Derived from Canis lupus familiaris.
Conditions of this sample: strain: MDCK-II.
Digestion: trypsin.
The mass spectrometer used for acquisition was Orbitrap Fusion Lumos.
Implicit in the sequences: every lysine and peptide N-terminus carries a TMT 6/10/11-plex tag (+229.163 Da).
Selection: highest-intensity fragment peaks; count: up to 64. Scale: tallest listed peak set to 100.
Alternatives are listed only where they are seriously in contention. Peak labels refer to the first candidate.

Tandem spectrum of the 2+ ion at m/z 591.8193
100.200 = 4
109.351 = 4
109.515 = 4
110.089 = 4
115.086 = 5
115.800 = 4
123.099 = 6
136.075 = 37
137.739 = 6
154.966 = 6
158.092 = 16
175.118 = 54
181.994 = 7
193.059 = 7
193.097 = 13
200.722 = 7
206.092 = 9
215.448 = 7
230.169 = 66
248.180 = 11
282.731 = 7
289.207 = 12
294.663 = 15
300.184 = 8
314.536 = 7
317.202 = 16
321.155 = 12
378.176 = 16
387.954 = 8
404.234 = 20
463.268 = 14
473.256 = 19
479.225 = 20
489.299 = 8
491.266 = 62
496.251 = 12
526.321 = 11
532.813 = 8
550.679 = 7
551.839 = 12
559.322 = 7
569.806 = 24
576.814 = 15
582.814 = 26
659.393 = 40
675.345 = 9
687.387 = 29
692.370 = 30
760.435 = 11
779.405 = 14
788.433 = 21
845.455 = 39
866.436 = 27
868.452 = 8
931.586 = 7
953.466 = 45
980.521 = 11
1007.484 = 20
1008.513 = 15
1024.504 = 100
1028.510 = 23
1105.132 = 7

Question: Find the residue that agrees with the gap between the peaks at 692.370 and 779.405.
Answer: The residue mass of serine (S) is 87.032, which matches the gap of 87.035.

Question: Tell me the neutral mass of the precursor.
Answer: Computed: 1181.624 Da. Method: (m/z − 1.00728) × 2.

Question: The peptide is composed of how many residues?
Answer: 9 residues in total.

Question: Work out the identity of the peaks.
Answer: 175.118 -> y1; 496.251 -> y4; 692.370 -> y6; 779.405 -> y7; 866.436 -> y8; 317.202 -> b1; 404.234 -> b2; 491.266 -> b3; 687.387 -> b5; 788.433 -> b6; 845.455 -> b7; 1008.513 -> b8; 158.092 -> y1-NH3; 321.155 -> y2-NH3; 378.176 -> y3-NH3; 479.225 -> y4-NH3; 675.345 -> y6-NH3; 473.256 -> b3-H2O; 289.207 -> a1; 463.268 -> a3; 659.393 -> a5; 760.435 -> a6; 980.521 -> a8; 582.814 -> p-H2O++; 136.075 -> imm. Y; 230.169 -> cleaved tag

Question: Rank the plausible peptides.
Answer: SSSPVTGYR
Confidence: 0.99

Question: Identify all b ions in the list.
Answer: b1, b2, b3, b5, b6, b7 and b8.

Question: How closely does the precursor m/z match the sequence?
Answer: With a calculated m/z of 591.8194, the error comes to -0.2 ppm.